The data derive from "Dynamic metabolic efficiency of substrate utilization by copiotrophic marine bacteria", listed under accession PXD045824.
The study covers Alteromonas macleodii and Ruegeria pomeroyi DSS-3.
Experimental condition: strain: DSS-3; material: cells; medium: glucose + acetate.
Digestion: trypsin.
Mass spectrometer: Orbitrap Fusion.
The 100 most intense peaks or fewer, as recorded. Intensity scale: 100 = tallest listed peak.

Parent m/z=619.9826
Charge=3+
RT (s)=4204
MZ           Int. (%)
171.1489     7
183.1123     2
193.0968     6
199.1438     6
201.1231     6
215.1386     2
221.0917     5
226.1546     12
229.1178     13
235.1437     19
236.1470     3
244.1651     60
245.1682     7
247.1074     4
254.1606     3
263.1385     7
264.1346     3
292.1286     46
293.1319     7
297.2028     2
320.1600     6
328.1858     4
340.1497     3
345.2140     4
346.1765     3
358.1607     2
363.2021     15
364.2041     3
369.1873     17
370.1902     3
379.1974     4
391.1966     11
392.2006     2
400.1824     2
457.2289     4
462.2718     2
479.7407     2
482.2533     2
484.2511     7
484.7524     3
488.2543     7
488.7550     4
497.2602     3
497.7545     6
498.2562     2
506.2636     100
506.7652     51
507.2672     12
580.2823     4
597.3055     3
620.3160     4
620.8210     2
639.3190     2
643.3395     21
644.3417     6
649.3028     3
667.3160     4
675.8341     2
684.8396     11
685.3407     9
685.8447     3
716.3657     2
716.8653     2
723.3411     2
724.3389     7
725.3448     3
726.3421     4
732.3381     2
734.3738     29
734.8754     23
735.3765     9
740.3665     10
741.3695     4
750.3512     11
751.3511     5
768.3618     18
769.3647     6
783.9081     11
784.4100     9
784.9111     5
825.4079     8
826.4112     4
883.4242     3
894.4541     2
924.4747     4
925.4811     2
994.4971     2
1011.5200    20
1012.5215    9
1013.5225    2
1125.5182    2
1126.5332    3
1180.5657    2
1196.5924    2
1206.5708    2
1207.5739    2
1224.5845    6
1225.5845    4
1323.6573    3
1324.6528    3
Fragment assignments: 244.1651 (y2 +PK) | 345.2140 (y3 +T) | 643.3395 (y6 +PNS) | 1011.5200 (y9 +PRD) | 506.2636 (y9²⁺) | 684.8396 (y12²⁺ +EID) | 734.3738 (y13²⁺ +V) | 783.9081 (y14²⁺ +V) | 292.1286 (b3 +AGY) | 391.1966 (b4 +V) | 226.1546 (y2-H2O) | 328.1858 (y3-NH3) | 994.4971 (y9-NH3) | 497.2602 (y9-H2O²⁺) | 497.7545 (y9-NH3²⁺) | 675.8341 (y12-H2O²⁺) | 264.1346 (a3) | 363.2021 (a4) | 171.1489 (internal VV-CO) | 193.0968 (internal GY-CO) | 199.1438 (internal VV) | 201.1231 (internal VE-CO) | 221.0917 (internal GY) | 229.1178 (internal VE) | 235.1437 (internal YV-CO) | 254.1606 (internal PR) | 263.1385 (internal YV) | 320.1600 (internal GYV) | 340.1497 (internal EID-H2O) | 358.1607 (internal EID) | 369.1873 (internal DPR) | 400.1824 (internal PNST) | 457.2289 (internal VEID) | 580.2823 (internal PRDPN) | 667.3160 (internal PRDPNS) | 236.1470 (internal YV-CO isotope) | 245.1682 (y2 isotope) | 293.1319 (b3 isotope) | 364.2041 (a4 isotope) | 370.1902 (internal DPR isotope) | 392.2006 (b4 isotope) | 498.2562 (y9-NH3²⁺ isotope) | 506.7652 (y9²⁺ isotope) | 507.2672 (y9²⁺ 2nd isotope) | 644.3417 (y6 isotope) | 685.3407 (y12²⁺ isotope) | 685.8447 (y12²⁺ 2nd isotope) | 734.8754 (y13²⁺ isotope) | 735.3765 (y13²⁺ 2nd isotope) | 784.4100 (y14²⁺ isotope) | 784.9111 (y14²⁺ 2nd isotope) | 1012.5215 (y9 isotope) | 1013.5225 (y9 2nd isotope)
Likeliest peptide: AGYVVEIDPRDPNSTPK (prob. 99%)
Mods: none
Share of listed intensity explained: 77%
Cleavages seen: 7 of 16
Organism: Ruegeria pomeroyi
Precursor neutral mass: 1856.926 Da